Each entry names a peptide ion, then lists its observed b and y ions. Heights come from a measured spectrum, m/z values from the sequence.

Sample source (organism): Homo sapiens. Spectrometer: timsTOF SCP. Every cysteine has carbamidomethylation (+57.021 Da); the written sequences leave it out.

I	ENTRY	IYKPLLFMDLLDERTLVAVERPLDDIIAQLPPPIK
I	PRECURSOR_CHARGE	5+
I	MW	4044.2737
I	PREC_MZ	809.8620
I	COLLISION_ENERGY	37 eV
m/z	intensity	label
332.723	604	y6²⁺
405.250	1000	b3
454.302	821	y4
503.793	85	b8²⁺
551.355	292	y5
664.439	934	y6
863.535	472	y8
END

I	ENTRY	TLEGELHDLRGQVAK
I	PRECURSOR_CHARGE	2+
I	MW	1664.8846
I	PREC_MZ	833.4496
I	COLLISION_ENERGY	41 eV
m/z	intensity	label
317.218	480	y3
502.298	569	y5
643.330	1000	b6
771.484	789	y7
780.389	764	b7
886.510	659	y8
END

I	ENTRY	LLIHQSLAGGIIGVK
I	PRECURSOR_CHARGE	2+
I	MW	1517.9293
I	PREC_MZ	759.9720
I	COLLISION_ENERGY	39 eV
m/z	intensity	label
227.175	817	b2
246.181	654	y2
303.203	404	y3
340.259	461	b3
416.287	500	y4
477.318	760	b4
586.392	461	y6
605.377	399	b5
643.414	466	y7
692.409	380	b6
714.451	476	y8
805.493	399	b7
827.535	298	y9
876.530	260	b8
914.567	1000	y10
990.573	327	b10
1042.625	264	y11
1103.657	269	b11
1179.684	226	y12
1273.763	308	b13
1292.769	264	y13
END

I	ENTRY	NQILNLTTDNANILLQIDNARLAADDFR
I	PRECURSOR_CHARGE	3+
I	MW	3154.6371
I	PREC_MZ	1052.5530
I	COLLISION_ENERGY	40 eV
m/z	intensity	label
243.109	327	b2
322.187	173	y2
356.193	474	b3
437.214	461	y3
469.277	654	b4
583.320	1000	b5
632.307	622	y11²⁺
688.849	500	y12²⁺
696.404	539	b6
752.879	532	y13²⁺
797.452	282	b7
865.963	570	y15²⁺
1129.580	391	y20²⁺
1230.628	744	y22²⁺
1344.191	340	y24²⁺
END

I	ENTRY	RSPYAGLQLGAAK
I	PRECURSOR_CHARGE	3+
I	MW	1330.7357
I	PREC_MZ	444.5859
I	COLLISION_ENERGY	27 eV
m/z	intensity	label
289.187	668	y3
346.208	414	y4
373.203	1000	b7²⁺
459.293	829	y5
504.257	456	b4
575.294	681	b5
587.351	379	y6
632.315	811	b6
700.435	509	y7
757.457	373	y8
828.494	355	y9
END

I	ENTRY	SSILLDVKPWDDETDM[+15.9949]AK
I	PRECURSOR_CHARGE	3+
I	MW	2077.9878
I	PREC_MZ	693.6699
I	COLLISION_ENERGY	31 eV
m/z	intensity	label
288.155	365	b3
365.185	336	y3
401.239	222	b4
413.168	266	y7²⁺
480.212	406	y4
514.324	228	b5
581.260	146	y5
612.248	307	y10²⁺
629.350	298	b6
676.295	412	y11²⁺
710.303	301	y6
725.830	298	y12²⁺
728.419	327	b7
783.343	360	y13²⁺
825.329	146	y7
839.885	1000	y14²⁺
896.427	211	y15²⁺
952.969	175	y16²⁺
996.485	310	y17²⁺
1223.489	184	y10
1254.673	246	b11
END

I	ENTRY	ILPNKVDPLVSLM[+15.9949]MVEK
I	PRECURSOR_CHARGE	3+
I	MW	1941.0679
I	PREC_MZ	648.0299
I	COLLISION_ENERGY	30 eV
m/z	intensity	label
439.261	709	b8²⁺
545.337	982	b10²⁺
588.853	836	b11²⁺
653.300	891	y5
766.384	563	y6
780.461	864	b7
853.416	964	y7
858.457	1000	y15²⁺
877.514	636	b8
952.484	255	y8
END